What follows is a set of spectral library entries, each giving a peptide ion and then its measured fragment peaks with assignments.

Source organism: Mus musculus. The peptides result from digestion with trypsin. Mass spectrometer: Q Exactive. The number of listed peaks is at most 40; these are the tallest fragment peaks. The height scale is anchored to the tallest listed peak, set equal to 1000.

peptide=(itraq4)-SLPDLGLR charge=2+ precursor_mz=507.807
```text
110.071 <84>
120.081 <58>
145.108 <335> whole tag
145.114 <55>
158.092 <117> y1-NH3
175.119 <493> y1
204.145 <108> a1
213.087 <90> internal-PD
230.198 <62>
232.141 <378> b1
258.193 <131>
271.176 <65> y2-NH3
291.215 <197>
317.230 <84> a2
326.171 <69> internal-LPD
328.198 <64> y3-NH3
345.225 <215> b2
371.278 <75>
383.192 <64> internal-PDLG
402.246 <56>
441.282 <79> y4-NH3
458.308 <1000> y4
468.282 <60>
484.363 <54>
493.654 <84>
530.305 <68>
557.306 <258> b4
573.336 <78> y5
612.421 <53>
617.377 <85>
642.394 <65> a5
643.392 <290>
653.363 <81> y6-NH3
667.926 <57>
670.389 <670> b5
727.411 <105> b6
756.475 <387>
783.473 <201> y7
869.558 <458>
870.498 <696>
```
Chance of being right: 0.99

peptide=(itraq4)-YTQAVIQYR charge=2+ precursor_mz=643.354
```text
110.071 <171>
133.043 <113>
136.076 <197> imm(Y)
145.109 <807> whole tag
158.092 <163> y1-NH3
169.134 <93>
175.119 <536> y1
188.151 <370>
197.128 <97>
216.146 <434>
216.183 <94>
244.178 <191>
260.136 <200>
280.178 <129> a1
291.215 <529>
301.150 <100> internal-TQA
308.172 <176> b1
318.123 <90>
321.155 <150> y2-NH3
329.230 <182>
338.182 <90> y2
404.299 <225>
428.219 <133>
464.215 <100>
530.312 <99>
537.279 <146> b3
579.327 <124> y4
608.316 <318> b4
678.394 <173> y5
707.385 <187> b5
732.315 <136>
749.431 <357> y6
831.383 <171>
860.463 <102> y7-NH3
877.489 <250> y7
978.537 <718> y8
1027.503 <742>
1123.591 <93>
1141.599 <1000>
1142.618 <341>
```
Chance of being right: 0.99